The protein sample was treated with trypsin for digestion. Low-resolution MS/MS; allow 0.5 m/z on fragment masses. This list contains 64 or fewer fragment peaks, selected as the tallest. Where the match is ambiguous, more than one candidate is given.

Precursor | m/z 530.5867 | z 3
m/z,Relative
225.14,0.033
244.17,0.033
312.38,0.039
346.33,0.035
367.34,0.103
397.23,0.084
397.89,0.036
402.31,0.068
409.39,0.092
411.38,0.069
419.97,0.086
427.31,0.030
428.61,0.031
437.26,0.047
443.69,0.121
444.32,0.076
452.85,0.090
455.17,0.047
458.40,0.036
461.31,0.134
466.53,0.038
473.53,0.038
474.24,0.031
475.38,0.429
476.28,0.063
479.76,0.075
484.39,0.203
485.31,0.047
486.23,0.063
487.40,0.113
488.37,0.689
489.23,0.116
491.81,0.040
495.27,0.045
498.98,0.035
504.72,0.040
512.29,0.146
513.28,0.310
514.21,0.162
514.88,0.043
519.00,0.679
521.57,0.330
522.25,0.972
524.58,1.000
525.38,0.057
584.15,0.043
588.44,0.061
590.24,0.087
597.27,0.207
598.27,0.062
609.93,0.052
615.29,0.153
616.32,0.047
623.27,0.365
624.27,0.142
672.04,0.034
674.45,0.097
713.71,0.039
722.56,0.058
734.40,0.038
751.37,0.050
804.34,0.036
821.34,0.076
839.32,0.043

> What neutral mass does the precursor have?
Taking the proton mass 1.00728 off the m/z and then multiplying by 3 gives 1588.738 Da.

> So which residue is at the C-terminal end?
K, that is, lysine.

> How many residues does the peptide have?
13 residues in total.

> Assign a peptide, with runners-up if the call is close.
#1 ELEKDSHQPEYSK, confident

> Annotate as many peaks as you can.
225.14: b2-H2O, 367.34: y6-H2O++, 397.23: y3, 475.38: b8-H2O++, 484.39: b8++, 488.37: y8++, 524.58: prec-H2O+++, 597.27: b10++ or b5-H2O, 609.93: y10++, 615.29: b5, 616.32: b5 isotope, 623.27: y5, 624.27: y5 isotope, 674.45: y11++, 751.37: y6, 839.32: b7

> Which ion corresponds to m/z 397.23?
Identity of m/z 397.23: y3 - the last 3 residues (YSK), charge 1+.